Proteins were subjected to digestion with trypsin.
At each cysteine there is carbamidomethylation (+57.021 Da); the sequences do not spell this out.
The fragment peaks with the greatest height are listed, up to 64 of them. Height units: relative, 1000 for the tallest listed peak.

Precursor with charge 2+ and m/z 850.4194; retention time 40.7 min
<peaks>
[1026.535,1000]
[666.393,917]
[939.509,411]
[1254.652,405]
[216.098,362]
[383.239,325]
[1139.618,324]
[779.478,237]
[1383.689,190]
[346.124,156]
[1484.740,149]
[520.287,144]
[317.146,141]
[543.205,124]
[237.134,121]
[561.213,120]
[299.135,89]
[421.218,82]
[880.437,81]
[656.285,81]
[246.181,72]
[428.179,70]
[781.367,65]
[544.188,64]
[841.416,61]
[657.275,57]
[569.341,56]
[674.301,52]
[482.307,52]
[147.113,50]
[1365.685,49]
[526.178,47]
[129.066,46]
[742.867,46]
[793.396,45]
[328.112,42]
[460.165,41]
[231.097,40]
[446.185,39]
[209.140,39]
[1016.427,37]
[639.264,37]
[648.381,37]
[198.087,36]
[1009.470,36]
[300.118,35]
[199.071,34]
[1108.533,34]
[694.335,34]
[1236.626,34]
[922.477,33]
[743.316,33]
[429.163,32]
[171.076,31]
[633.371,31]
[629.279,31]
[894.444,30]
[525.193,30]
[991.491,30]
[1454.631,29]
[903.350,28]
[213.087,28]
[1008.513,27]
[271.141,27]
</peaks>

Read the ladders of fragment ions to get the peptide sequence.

Precursor at m/z 850.4194 and 2+, hence neutral mass 1698.824 Da.

The y ions, taken from the C-terminus, build up from water plus a proton (19.018):
y1 147.113: +128.095 = K
y2 246.181: +99.068 = V
y3 383.239: +137.058 = H
y4 482.307: +99.068 = V
y5 569.341: +87.034 = S
y6 666.393: +97.052 = P
y7 779.478: +113.085 = L/I
y8 939.509: +160.031 = C(+57.02)
y9 1026.535: +87.026 = S
y10 1139.618: +113.083 = L/I
y11 1254.652: +115.034 = D
y12 1383.689: +129.037 = E
y13 1484.740: +101.051 = T
Step from the final y ion to the whole peptide (MH+): 215.09 = a gap (could be N + T, or Q + S, in either order)

b series from the N-terminal end, starting value H+ (1.007):
b2 216.098: +215.091 = a gap (could be N + T, or Q + S, in either order)
b3 317.146: +101.048 = T
b4 446.185: +129.039 = E
b5 561.213: +115.028 = D
b6 674.301: +113.088 = L/I

From these steps alone: {215.091}TEDLSCLPSVHVK. Leu and Ile weigh the same, so both are written L.

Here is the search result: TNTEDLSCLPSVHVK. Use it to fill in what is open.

215.091 Da is TN, whose residues add up to 215.091.
The peptide's calculated mass is 1698.825 Da.

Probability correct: 99%
Fragment ions:
y1 147.113
b2-H2O 198.087
b2-NH3 199.071
internal VH-CO 209.140
internal TE-H2O 213.087
b2 216.098
internal TE 231.097
internal VH 237.134
y2 246.181
b3-H2O 299.135
b3-NH3 300.118
b3 317.146
internal TED-H2O 328.112
internal TED 346.124
y3 383.239
internal PSVH 421.218
b4-H2O 428.179
b4-NH3 429.163
b4 446.185
internal NTED 460.165
y4 482.307
internal PSVHV 520.287
b5-H2O 543.205
b5-NH3 544.188
b5 561.213
y5 569.341
y6-H2O 648.381
b6-H2O 656.285
b6-NH3 657.275
y6 666.393
b6 674.301
y13++ 742.867
b7-H2O 743.316
y7 779.478
prec-H2O++ 841.416
b8-H2O 903.350
y8-NH3 922.477
y8 939.509
b9-H2O 1016.427
y9 1026.535
y10 1139.618
y11-H2O 1236.626
y11 1254.652
y12-H2O 1365.685
y12 1383.689
y13 1484.740